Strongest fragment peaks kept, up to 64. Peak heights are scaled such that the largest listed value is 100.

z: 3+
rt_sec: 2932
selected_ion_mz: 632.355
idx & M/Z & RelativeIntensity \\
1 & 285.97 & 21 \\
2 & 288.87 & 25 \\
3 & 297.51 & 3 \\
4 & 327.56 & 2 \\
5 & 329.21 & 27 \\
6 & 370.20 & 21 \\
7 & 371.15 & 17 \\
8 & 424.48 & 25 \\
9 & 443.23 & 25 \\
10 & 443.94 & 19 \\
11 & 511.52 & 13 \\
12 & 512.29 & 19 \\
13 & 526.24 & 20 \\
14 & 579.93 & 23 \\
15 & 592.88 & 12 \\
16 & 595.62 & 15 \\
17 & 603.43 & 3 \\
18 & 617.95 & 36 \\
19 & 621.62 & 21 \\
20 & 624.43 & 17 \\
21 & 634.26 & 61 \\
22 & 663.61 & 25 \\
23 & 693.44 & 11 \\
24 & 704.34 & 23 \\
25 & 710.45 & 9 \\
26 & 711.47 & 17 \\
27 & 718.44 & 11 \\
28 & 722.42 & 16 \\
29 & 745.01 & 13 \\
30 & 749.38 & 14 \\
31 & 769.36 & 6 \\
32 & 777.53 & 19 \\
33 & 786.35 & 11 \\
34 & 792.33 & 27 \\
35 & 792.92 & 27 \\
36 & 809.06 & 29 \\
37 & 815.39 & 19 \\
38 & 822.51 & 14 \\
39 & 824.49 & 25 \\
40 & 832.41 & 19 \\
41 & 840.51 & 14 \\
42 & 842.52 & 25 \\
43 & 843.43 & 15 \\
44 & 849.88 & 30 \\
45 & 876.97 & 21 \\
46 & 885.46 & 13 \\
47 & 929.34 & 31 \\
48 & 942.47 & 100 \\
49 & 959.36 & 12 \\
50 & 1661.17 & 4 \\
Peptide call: SKLLPGLMIGYNLNSFK
Chance of being right: 60%
Competing matches: other 40%
Matched peaks: 443.23 [y7^2], 792.92 [b15-NH3^2], 822.51 [b8-H2O], 840.51 [b8], 885.46 [y7], 942.47 [y8]

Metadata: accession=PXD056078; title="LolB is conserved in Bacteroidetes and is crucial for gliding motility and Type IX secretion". The sample under study is from Flavobacterium johnsoniae. For digestion, trypsin was used. The instrument in this experiment was timsTOF Pro.